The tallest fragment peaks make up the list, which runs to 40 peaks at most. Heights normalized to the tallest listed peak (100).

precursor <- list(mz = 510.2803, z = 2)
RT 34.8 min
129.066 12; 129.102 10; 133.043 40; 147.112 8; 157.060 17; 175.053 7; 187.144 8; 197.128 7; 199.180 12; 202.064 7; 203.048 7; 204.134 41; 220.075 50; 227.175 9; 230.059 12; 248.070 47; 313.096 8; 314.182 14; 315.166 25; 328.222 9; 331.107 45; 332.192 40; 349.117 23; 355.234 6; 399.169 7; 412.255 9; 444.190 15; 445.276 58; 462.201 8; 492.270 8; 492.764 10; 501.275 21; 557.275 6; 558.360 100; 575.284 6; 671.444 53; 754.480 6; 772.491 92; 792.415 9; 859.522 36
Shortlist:
- C[+57.0215]STILLQGK (confident)
Modified residues: carbamidomethylation on C1; Theoretical neutral mass: 1018.5481 Da; Mass error: -2.0 ppm; Intensity explained: 88%; Backbone bonds with an ion: 8 of 8; Protein: Sodium/potassium-transporting ATPase subunit alpha (ATP1A3, A0A2I3LDI5); Position in protein: 521-529
Interpreted peaks: {"y5": 558.360, "y7": 772.491, "y4": 445.276, "y6": 671.444, "a2": 220.075, "b2": 248.070, "b3-H2O": 331.107, "y2": 204.134, "y3": 332.192, "a1": 133.043, "y8": 859.522, "y3-NH3": 315.166, "b3": 349.117, "precursor-H2O++": 501.275, "b4-H2O": 444.190, "y3-H2O": 314.182, "b2-H2O": 230.059, "internal IL-CO": 199.180, "y1-H2O": 129.102, "internal TIL": 328.222, "internal LLQG": 412.255, "internal IL": 227.175, "y1": 147.112, "b4": 462.201, "y7-H2O": 754.480, "b5": 575.284, "b5-H2O": 557.275, "internal LLQ": 355.234}

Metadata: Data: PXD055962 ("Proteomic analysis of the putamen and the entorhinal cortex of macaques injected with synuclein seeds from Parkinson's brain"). Recorded for this sample: organism: Papio (baboon). The proteins underwent trypsin digestion. The measurements used Orbitrap Fusion Lumos as the mass spectrometer and HCD for fragmentation.